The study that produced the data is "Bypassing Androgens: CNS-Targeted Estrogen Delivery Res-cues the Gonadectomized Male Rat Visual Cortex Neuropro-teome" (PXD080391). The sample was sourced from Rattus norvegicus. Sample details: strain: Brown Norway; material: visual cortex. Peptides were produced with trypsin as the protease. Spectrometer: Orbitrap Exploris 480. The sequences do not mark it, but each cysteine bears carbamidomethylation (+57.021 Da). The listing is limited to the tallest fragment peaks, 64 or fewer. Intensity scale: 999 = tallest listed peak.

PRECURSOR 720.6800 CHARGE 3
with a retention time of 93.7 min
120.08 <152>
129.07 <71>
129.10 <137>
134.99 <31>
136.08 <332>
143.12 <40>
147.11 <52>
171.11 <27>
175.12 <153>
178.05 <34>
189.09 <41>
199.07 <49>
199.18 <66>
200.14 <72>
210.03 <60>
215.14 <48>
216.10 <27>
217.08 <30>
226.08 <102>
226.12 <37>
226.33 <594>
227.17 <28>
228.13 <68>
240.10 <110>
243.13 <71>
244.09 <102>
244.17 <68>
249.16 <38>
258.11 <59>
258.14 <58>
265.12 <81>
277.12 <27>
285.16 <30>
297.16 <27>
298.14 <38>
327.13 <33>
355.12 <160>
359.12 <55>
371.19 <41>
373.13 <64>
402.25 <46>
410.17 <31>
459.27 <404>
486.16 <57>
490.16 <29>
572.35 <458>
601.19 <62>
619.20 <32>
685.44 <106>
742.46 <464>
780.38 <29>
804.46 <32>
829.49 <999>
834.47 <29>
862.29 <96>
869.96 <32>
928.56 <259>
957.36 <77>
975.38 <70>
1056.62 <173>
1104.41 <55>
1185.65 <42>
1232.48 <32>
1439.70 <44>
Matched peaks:
  175.12 y1 +R
  402.25 y3 +NL
  459.27 y4 +G
  572.35 y5 +I
  685.44 y6 +I
  742.46 y7 +G
  829.49 y8 +S
  928.56 y9 +V
  1056.62 y10 +Q
  1185.65 y11 +E
  244.09 b2 +EN
  373.13 b3 +E
  619.20 b5 +MD
  862.29 b7 +EN
  975.38 b8 +L
  1104.41 b9 +E
  1232.48 b10 +Q
  226.08 b2-18
  355.12 b3-18
  486.16 b4-18
  601.19 b5-18
  957.36 b8-18
  216.10 a2
  143.12 int GI-28
  171.11 int GI
  199.18 int II-28
  200.14 int NL-28
  215.14 int LE-28
  227.17 int II
  228.13 int NL
  240.10 int EQ-18
  243.13 int LE
  258.11 int EQ
  258.14 int SGI
  285.16 int IGN
  359.12 int DEN
  371.19 int LEQ
  490.16 int NEMD
Peptide call: ENEMDENLEQVSGIIGNLR
Match probability: 0.99
Calculated monoisotopic mass: 2159.0165 Da | Error: +0.8 ppm | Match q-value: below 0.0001 | From protein: Synaptosomal-associated protein 25 (Snap25, P60881) | Location: 143-161 | Protein's organism: Rattus norvegicus | Order not fixed by the main ion series: E1-N2, M4-D5, E6-N7, N17-L18